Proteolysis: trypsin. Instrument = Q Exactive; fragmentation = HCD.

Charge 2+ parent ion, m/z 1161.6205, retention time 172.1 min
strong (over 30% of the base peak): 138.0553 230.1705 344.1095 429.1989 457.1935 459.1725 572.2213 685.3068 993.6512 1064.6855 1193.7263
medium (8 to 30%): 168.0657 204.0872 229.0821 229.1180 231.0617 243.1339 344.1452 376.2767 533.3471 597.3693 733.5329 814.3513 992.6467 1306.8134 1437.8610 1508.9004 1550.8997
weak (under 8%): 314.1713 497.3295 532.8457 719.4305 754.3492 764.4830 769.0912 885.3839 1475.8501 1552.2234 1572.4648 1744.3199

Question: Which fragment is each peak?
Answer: 376.2767 [y1 +K(tmt)] | 733.5329 [y2 +K(tmt)] | 993.6512 [y4 +PY] | 1064.6855 [y5 +A] | 1193.7263 [y6 +E] | 1306.8134 [y7 +L] | 1437.8610 [y8 +M] | 719.4305 [y8^2] | 1508.9004 [y9 +A] | 229.0821 [b2 +(ac)-AD] | 344.1095 [b3 +D] | 457.1935 [b4 +I] | 572.2213 [b5 +D] | 685.3068 [b6 +I] | 814.3513 [b7 +E] | 885.3839 [b8 +A] | 429.1989 [a4] | 229.1180 [internal DI] | 231.0617 [internal DD] | 243.1339 [internal IE] | 314.1713 [internal IEA] | 344.1452 [internal DDI] | 459.1725 [internal DDID] | 230.1705 [cleaved tag]

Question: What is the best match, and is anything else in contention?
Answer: {"(ac)-ADDIDIEAMLEAPYK(tmt)K(tmt)": "99%"}

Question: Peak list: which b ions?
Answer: b2, b3, b4, b5, b6, b7 and b8.